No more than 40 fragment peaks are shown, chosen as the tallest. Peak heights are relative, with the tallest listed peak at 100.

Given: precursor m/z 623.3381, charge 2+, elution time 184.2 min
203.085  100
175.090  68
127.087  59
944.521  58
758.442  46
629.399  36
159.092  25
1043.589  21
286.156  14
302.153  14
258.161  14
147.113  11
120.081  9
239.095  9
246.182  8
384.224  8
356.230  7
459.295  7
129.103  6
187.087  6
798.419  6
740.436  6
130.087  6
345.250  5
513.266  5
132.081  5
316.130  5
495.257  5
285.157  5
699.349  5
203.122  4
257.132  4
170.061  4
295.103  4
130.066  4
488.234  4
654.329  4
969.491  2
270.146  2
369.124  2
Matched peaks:
m/z 129.103: y1-H2O
m/z 130.087: y1-NH3
m/z 147.113: y1
m/z 159.092: imm W
m/z 175.090: a2
m/z 203.085: b2
m/z 246.182: y2
m/z 258.161: internal VW-CO
m/z 285.157: internal GLN
m/z 286.156: internal VW
m/z 302.153: b3
m/z 316.130: internal WE
m/z 345.250: y3
m/z 384.224: internal GLNV
m/z 459.295: y4
m/z 488.234: b4
m/z 629.399: y6
m/z 740.436: y7-H2O
m/z 758.442: y7
m/z 944.521: y8
m/z 1043.589: y9
Plausible peptides:
* AMVWEGLNVVK (99%)
Modified residues: none | Formula: C57H92N14O15S | Mass error: +2.3 ppm | Matched intensity: 76% | Observed mass: 1244.662 Da | Order not shown by the fragments: A1-M2, G6-L7

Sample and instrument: The sample analysed here came from Homo sapiens. Conditions of this sample: strain: HEK293T; material: cells; method: Q Exactive, data-dependent MS/MS. Fragmentation was done with HCD.